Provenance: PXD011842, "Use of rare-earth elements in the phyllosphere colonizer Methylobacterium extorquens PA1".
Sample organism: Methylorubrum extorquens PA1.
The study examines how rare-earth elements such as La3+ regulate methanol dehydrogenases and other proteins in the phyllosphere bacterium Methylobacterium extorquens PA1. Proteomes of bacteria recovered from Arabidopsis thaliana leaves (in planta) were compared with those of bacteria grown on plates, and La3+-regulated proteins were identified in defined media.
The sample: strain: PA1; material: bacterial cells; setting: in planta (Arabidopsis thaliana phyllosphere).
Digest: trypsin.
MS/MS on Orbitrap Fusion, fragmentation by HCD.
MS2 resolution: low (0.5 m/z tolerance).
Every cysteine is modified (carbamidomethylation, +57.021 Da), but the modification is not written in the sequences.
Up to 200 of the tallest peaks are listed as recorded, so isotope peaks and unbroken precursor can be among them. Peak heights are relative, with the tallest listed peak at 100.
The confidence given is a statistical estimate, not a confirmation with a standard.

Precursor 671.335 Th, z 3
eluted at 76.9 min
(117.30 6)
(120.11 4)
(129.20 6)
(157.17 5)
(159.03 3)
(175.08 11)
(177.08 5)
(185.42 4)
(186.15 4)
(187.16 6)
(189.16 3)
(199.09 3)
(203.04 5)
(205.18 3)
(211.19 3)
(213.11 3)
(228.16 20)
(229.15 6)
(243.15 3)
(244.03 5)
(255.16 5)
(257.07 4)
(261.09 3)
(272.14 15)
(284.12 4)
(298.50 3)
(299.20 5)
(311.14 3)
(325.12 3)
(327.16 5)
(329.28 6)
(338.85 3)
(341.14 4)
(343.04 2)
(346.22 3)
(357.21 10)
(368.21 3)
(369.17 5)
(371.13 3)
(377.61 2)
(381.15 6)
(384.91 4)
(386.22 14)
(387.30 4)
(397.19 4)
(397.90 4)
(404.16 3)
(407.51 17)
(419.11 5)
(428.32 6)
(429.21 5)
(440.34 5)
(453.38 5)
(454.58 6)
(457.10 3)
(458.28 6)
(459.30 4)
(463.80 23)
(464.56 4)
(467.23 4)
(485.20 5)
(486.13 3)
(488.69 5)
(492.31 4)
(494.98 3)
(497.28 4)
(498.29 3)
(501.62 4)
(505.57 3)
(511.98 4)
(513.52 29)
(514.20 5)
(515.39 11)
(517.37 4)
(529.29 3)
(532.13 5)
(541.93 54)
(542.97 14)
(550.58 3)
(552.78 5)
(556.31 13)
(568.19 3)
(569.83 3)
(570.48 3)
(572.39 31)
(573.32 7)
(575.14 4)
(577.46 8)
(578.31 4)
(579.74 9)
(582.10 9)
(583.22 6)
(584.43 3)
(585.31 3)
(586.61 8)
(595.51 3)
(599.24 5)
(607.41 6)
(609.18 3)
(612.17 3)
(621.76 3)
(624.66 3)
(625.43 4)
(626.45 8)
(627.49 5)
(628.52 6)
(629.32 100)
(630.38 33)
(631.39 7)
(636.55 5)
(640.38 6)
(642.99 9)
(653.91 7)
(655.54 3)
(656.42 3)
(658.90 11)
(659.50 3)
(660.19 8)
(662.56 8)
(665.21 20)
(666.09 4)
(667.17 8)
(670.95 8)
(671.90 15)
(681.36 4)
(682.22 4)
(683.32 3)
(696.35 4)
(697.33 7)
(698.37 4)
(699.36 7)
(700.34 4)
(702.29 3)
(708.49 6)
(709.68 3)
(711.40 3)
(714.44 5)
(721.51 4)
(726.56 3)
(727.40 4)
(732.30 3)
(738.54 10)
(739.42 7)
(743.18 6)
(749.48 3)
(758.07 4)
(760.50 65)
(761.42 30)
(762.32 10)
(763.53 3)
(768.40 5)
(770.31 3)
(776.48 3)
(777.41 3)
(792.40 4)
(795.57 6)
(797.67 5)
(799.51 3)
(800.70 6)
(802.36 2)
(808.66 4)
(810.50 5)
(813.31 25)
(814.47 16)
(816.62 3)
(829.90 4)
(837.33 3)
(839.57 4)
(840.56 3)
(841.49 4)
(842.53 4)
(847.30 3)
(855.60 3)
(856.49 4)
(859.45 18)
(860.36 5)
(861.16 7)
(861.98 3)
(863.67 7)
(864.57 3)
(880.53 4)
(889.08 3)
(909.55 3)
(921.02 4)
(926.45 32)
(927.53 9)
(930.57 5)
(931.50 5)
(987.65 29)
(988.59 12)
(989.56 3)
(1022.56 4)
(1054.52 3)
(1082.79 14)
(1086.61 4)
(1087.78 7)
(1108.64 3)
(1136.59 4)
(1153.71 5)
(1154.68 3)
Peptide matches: {"VQEAGAADAIVGAVMGGENPR": 0.99}
PTMs: none
Elemental formula: C83H138N26O30S
Monoisotopic mass: 2010.9793 Da
Bonds covered: 16 of 20
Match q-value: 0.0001
Order taken from the database: V1-Q2, G5-A6, A7-A9
Annotation:
  629.32 y6
  760.50 y7
  541.93 b12++
  630.38 y6 13C
  926.45 b10
  572.39 y5
  761.42 y7 13C
  987.65 y10
  513.52 b11++
  813.31 b9
  463.80 b10++
  228.16 b2
  859.45 y8
  814.47 b9 13C
  272.14 y2
  386.22 y3
  1082.79 b12
  556.31 b6
  988.59 y10 13C
  175.08 y1
  515.39 y4
  357.21 b3
  927.53 b10 13C
  573.32 y5 13C
  428.32 b4
  1153.71 b13
  860.36 y8 13C
  930.57 y9
  387.30 y3 13C
  1086.61 y11
  1154.68 b13 13C